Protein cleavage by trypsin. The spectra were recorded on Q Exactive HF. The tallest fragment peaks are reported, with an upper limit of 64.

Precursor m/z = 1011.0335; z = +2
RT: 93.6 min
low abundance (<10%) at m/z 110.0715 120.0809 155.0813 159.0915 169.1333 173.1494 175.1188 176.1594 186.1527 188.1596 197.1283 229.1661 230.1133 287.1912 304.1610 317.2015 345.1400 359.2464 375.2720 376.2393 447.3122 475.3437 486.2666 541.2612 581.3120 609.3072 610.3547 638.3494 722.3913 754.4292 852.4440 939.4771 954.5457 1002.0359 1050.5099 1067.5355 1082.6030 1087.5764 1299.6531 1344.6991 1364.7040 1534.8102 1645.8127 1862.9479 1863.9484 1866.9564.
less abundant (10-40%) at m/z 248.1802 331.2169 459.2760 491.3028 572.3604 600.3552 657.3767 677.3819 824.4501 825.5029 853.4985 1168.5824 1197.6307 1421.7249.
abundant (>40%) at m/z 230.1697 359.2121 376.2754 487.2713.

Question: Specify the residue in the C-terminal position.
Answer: Residue: lysine (K).

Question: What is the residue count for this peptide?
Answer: 13 residues long.

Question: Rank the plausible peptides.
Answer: [TMT6plex]-EQLGPVTQDFWDK[TMT6plex]
Chance of being right: 99%

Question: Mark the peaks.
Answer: tag ion (230.1697); y1 (376.2754); b2 (487.2713); b1 (359.2121); b3 (600.3552); b4 (657.3767); y4 (824.4501); a3 (572.3604); a2 (459.2760); a1 (331.2169); y2 (491.3028); y3 (677.3819); b9 (1197.6307); a6 (825.5029); b6 (853.4985); y10 (1421.7249); y7 (1168.5824); y5 (939.4771); y9 (1364.7040); b12 (1645.8127); internal PV-CO (169.1333); b5 (754.4292); internal TQD (345.1400); imm. F (120.0809); y6 (1067.5355); b7 (954.5457); imm. W (159.0915); b10 (1344.6991); internal GP (155.0813); internal PVTQD (541.2612); y6-NH3 (1050.5099); precursor-H2O^2+ (1002.0359); internal TQ (230.1133); b8 (1082.6030); y11 (1534.8102); internal PV (197.1283); y1-NH3 (359.2464)